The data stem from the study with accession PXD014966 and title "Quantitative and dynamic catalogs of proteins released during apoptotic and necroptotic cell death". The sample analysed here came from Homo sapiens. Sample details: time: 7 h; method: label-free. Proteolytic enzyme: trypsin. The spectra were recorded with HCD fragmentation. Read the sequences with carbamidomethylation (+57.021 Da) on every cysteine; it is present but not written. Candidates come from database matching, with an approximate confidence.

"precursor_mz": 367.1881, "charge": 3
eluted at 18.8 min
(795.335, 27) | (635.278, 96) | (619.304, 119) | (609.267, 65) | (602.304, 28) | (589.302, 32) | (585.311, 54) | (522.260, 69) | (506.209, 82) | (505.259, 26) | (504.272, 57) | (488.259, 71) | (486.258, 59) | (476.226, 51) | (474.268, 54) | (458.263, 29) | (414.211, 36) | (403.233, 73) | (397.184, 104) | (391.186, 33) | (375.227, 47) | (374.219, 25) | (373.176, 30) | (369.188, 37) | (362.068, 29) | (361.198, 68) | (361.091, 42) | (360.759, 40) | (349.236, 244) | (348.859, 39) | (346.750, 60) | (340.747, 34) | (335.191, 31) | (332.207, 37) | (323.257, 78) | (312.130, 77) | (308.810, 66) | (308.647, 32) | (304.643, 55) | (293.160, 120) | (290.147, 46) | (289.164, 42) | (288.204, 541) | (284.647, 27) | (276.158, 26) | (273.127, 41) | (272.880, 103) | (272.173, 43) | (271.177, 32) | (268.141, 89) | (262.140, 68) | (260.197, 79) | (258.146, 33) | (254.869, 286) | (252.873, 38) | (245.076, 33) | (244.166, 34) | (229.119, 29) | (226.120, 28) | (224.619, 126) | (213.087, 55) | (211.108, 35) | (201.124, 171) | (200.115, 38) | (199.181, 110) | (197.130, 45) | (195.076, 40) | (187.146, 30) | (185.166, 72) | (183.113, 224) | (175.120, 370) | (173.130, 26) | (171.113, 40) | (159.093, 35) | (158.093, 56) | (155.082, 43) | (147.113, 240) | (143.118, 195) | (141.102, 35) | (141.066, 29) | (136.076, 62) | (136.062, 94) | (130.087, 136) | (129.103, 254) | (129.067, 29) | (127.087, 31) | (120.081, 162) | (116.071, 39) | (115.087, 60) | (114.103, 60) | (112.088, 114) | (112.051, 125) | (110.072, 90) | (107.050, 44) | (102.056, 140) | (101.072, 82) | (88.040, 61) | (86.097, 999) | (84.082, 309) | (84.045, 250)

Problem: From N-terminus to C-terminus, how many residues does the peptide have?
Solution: Number of residues: 9.

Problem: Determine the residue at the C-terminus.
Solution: It is arginine (R).

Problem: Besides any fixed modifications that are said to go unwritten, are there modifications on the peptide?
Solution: Nope.

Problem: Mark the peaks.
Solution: 175.12: y1; 288.20: y2; 403.23: y3; 474.27: y4; 589.30: y5; 414.21: b3; 158.09: y1-NH3; 271.18: y2-NH3; 268.14: b2-NH3; 397.18: b3-NH3; 609.27: b5-NH3; 304.64: b5-H2O²⁺; 795.34: b7-NH3; 101.07: a1; 84.05: immonium E-H2O; 86.10: immonium L/I; 88.04: immonium D; 102.06: immonium E; 112.09: immonium R-NH3

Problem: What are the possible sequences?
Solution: QREPDADIR
ID confidence: confident, 99%

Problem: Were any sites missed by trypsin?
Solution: Total missed: 1 (after R2).

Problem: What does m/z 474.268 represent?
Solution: mz=474.268; ion=y4; description=the last 4 residues (ADIR), charge 1+

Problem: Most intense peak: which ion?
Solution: Ion: immonium L/I. m/z: 86.097. Corresponds to the immonium ion of leucine or isoleucine.

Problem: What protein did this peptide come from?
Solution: Protein HGH1 homolog (HGH1, Q9BTY7), residues 278 to 286.